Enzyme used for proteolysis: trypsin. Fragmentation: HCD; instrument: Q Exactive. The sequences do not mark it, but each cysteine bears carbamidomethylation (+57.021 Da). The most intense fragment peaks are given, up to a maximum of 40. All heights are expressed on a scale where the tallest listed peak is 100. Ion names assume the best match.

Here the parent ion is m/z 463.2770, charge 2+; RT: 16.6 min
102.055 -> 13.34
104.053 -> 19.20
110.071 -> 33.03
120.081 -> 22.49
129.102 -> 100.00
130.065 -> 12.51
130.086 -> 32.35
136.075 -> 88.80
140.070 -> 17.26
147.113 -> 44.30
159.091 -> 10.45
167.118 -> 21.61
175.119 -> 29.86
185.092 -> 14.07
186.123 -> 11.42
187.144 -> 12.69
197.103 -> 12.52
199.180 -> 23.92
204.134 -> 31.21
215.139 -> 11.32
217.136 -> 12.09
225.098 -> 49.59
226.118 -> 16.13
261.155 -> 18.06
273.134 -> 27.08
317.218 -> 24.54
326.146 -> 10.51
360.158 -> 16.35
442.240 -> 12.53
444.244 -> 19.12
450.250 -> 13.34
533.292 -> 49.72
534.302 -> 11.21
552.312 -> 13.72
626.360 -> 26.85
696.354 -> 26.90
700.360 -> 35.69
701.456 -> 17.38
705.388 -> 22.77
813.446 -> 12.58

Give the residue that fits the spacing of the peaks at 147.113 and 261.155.
The two peaks differ by 114.042; this matches asparagine (N), residue mass 114.043.

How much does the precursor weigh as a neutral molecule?
By the relation M = (m/z − 1.00728) × 2, M is 924.539 Da.

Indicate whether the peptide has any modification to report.
No, nothing to report.

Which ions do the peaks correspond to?
mz,ion
147.113,y(1) +K
261.155,y(2) +N
701.456,y(6)
225.098,b(2) +SH
326.146,b(3) +T
552.312,b(5) +LL
129.102,y(1)-H2O
130.086,y(1)-NH3
534.302,b(5)-H2O
197.103,a(2)
110.071,Imm-H

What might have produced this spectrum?
SHTLLLNK [very high, 99%]

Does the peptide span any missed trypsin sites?
There are none.

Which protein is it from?
Pentatricopeptide repeat-containing protein 2, mitochondrial (PTCD2, Q8WV60), residues 363 to 370.

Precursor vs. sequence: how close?
A theoretical m/z of 463.2769 puts the error at +0.2 ppm.